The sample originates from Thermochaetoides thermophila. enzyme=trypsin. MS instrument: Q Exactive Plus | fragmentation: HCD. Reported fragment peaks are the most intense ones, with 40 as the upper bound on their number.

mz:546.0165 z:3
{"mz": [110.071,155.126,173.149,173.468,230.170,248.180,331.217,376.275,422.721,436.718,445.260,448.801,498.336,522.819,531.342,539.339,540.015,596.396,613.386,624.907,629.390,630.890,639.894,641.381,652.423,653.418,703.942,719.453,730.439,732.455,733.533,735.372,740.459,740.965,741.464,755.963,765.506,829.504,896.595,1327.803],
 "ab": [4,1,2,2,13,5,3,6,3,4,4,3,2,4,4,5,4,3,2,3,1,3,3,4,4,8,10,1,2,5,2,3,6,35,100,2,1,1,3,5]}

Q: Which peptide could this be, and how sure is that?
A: [TMT6plex]-TGGPVVYK[TMT6plex]K[TMT6plex] [0.99]

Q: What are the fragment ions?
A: cleaved tag (230.170), b1 (331.217), y1 (376.275), b3 (445.260), y3(2+) (448.801), y4(2+) (498.336), p-H2O(3+) (540.015), y6(2+) (596.396), a5 (613.386), y7(2+) (624.907), b8(2+) (630.890), b5 (641.381), y8(2+) (653.418), y2 (733.533), y3 (896.595)

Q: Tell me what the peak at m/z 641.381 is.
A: Ion: b5. m/z: 641.381. Corresponds to the first 5 residues (TGGPV), charge 1+.

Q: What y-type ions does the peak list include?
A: y1, y2, y3, y4, y6, y7 and y8.

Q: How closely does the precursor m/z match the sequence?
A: Since the calculated m/z is 546.0182, the error works out to -3.1 ppm.